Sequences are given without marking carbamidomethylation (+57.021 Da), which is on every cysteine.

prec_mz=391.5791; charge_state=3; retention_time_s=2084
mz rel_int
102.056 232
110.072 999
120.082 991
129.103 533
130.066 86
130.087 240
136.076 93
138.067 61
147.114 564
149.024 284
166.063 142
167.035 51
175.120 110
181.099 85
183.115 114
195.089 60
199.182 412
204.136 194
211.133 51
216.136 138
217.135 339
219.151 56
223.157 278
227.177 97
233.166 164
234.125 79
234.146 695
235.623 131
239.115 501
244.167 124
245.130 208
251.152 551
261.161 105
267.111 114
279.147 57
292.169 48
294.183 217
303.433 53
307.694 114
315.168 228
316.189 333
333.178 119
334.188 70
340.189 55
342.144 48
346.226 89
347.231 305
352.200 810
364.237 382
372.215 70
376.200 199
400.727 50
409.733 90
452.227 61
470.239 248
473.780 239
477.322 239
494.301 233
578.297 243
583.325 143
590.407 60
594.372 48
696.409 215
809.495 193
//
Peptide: LLHLLLHEGK
Estimated confidence: very strong
Error: +6.6 ppm; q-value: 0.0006; Cleavage: one end was not made by the enzyme
Fragment annotation: 102.056: imm. E | 110.072: imm. H | 129.103: y1-18 | 130.087: y1-17 | 147.114: y1 | 199.182: a2 | 204.136: y2 | 227.177: b2 | 235.623: y4^2 | 292.169: y5^2 | 315.168: y3-18 | 316.189: y8^3 | 333.178: y3 | 346.226: b3-18 | 364.237: b3 | 452.227: y4-18 | 470.239: y4 | 473.780: y8^2 | 477.322: b4 | 583.325: y5 | 590.407: b5 | 696.409: y6 | 809.495: y7

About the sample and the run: Species listed for the study: Homo sapiens and Mycobacterium tuberculosis H37Rv. Experimental condition: material: exhaled breath condensate; extract: total protein, trypsin digest. Digestion was done with trypsin. Data were collected on Q Exactive HF-X.